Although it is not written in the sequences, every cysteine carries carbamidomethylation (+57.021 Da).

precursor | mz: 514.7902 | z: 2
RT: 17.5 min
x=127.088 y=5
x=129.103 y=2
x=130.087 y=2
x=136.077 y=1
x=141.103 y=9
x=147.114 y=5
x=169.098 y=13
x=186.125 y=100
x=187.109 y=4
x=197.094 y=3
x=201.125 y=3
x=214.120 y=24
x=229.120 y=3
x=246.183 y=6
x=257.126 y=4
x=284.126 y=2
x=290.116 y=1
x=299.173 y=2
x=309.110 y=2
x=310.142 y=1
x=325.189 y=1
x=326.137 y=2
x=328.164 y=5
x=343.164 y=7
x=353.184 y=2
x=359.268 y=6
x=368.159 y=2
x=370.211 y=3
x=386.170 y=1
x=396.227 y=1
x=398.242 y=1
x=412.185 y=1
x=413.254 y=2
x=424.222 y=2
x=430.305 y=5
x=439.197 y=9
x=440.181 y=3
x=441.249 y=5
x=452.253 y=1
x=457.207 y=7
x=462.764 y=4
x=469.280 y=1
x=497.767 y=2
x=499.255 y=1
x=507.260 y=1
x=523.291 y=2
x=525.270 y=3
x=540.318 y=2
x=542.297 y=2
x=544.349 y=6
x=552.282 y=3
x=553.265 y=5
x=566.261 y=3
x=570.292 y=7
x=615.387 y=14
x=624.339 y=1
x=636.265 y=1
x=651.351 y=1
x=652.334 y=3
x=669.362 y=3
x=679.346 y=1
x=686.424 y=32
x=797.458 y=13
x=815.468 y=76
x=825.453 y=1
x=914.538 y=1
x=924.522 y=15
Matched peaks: 186.125 (a2), 815.468 (y8), 686.424 (y7), 214.120 (b2), 615.387 (y6), 797.458 (y8-H2O), 343.164 (b3), 544.349 (y5), 359.268 (y3), 246.183 (y2), 147.114 (y1), 328.164 (AANA internal), 430.305 (y4), 257.126 (AAN internal), 197.094 (b2-NH3), 201.125 (VE-CO internal), 229.120 (VE internal), 370.211 (ANAL internal), 129.103 (y1-H2O), 299.173 (NAL internal), 326.137 (b3-NH3), 130.087 (y1-NH3), 386.170 (EAAN internal), 398.242 (NALV internal), 914.538 (y9)
Assignment: NVEAANALVK (firm, 99%)
Mods: none
Molecular formula: C44H77N13O15
Theoretical neutral mass: 1027.5662 Da
Error: -0.4 ppm
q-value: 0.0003
From protein: 3-oxoacyl-[acyl-carrier-protein] reductase (fabG, Q1Q325)
Species: Kuenenia stuttgartiensis
Precursor neutral mass: 1027.566 Da
Stretches of unproven order: none

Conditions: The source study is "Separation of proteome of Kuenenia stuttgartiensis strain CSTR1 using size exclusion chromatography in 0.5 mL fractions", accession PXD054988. Sample origin: Candidatus Kuenenia stuttgartensis. The sample: run type: fraction series; strain: CSTR1; material: cell extract; extract: size exclusion fraction F3 (0.5 mL); fraction: F3. Digestion protease: trypsin. MS2 spectra: HCD, acquired on Orbitrap Fusion.